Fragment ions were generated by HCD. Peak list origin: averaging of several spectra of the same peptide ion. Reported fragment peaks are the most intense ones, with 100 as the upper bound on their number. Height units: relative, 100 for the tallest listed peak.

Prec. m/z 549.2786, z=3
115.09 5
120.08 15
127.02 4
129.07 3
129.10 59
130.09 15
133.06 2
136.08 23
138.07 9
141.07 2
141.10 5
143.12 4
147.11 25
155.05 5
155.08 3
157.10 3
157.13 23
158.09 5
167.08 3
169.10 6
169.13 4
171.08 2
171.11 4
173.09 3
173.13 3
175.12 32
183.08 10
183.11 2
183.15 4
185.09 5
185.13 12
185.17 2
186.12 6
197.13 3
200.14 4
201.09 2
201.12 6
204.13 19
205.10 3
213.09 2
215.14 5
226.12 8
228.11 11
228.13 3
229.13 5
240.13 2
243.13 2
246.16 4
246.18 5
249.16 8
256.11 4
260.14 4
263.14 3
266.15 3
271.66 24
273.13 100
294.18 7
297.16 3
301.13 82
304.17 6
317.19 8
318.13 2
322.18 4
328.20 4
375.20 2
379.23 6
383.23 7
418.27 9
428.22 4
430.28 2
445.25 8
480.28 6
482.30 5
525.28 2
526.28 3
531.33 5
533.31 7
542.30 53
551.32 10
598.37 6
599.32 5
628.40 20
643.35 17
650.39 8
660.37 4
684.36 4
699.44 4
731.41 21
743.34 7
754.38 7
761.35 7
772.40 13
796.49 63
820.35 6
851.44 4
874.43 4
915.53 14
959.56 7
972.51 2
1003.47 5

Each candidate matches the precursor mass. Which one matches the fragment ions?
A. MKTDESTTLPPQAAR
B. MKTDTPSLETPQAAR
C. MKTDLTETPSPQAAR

MKTDTPSLETPQAAR, candidate B.

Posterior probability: 99%
Explained peaks: 158.09 y1-NH3, 175.12 y1, 229.13 y2-NH3, 246.16 y2, 260.14 b2, 263.14 y5-NH3++, 271.66 y5++, 297.16 int. PQA, 317.19 y3, 318.13 int. TDT, 322.18 y6++, 428.22 y4-NH3, 445.25 y4, 525.28 y5-NH3, 526.28 y10-H2O++, 542.30 y5, 643.35 y6, 743.34 b7-H2O, 754.38 y7-H2O, 761.35 b7, 772.40 y7, 874.43 b8, 972.51 y9, 1003.47 b9